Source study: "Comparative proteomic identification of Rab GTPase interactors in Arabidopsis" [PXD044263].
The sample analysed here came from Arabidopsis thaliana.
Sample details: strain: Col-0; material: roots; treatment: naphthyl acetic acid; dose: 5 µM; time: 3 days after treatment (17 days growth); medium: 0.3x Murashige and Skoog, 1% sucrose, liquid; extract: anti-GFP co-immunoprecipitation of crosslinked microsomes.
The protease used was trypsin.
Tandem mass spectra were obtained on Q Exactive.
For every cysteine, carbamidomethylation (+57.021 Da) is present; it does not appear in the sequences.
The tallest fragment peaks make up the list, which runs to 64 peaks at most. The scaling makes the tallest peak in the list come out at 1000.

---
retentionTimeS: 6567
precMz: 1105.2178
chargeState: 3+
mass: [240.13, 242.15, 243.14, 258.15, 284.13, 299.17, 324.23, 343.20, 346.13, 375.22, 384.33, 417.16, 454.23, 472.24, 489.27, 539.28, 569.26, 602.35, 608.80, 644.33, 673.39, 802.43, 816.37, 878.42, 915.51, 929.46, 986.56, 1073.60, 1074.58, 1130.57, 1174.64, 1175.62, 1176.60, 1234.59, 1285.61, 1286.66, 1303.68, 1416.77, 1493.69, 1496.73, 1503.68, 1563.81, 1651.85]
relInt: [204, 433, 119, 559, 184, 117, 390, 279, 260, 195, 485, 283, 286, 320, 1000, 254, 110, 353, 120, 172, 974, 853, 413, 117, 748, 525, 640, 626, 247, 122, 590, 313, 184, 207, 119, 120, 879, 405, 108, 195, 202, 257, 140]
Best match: AVATEDAQSYAEKEGLSFIETSALEALNVEK (99%)
Modifications: none
Molecular formula: C144H229N35O54
Intensity explained: 70%
Bonds covered: 16 of 30
Matched peaks: 242.15 = b3; 243.14 = internal IE; 258.15 = y2-H2O; 299.17 = internal ALN; 343.20 = b4; 346.13 = internal TED; 375.22 = y3; 417.16 = internal ATED; 454.23 = b5-H2O; 472.24 = b5; 489.27 = y4; 569.26 = b6-H2O; 602.35 = y5; 673.39 = y6; 802.43 = y7; 915.51 = y8; 986.56 = y9; 1073.60 = y10; 1174.64 = y11; 1286.66 = y12-NH3; 1303.68 = y12; 1416.77 = y13; 1493.69 = b14; 1563.81 = y14